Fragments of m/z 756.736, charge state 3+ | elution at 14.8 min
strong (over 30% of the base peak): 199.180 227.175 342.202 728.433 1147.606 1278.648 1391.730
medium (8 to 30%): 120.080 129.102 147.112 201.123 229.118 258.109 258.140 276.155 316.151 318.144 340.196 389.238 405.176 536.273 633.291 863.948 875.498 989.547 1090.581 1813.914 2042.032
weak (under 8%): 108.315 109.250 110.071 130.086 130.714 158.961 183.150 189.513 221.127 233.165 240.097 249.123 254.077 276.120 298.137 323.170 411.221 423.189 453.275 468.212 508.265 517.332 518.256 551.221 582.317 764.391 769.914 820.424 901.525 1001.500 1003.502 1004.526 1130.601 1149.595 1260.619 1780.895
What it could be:
  ILDLSSTFLMGTNFPNKIEK - confident
Formula: C103H166N24O31S | Theoretical neutral mass: 2267.1872 Da | Bond coverage: 17 of 19 | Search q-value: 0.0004 | Precursor neutral mass: 2267.186 Da | Order taken from the database: P15-N16
Assigned peaks: 120.080 imm. F, 129.102 y1-H2O, 130.086 y1-NH3, 147.112 y1, 199.180 a2, 201.123 LS internal, 221.127 TF-CO internal, 227.175 b2, 229.118 LD internal, 249.123 TF internal, 258.109 SST-H2O internal, 258.140 y2-H2O, 276.120 SST internal, 276.155 y2, 298.137 DLS-H2O internal, 316.151 DLS internal, 340.196 PNK internal, 342.202 b3, 389.238 y3, 423.189 SSTF internal, 517.332 y4, 728.433 y6, 769.914 y13++, 820.424 y14++, 863.948 y15++, 875.498 y7, 989.547 y8, 1090.581 y9, 1147.606 y10, 1278.648 y11, 1391.730 y12, 1813.914 y16, 2042.032 y18

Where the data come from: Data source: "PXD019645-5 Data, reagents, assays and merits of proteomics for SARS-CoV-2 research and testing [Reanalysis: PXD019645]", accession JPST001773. Proteins were digested with trypsin. Analysis was carried out on Orbitrap Fusion Lumos.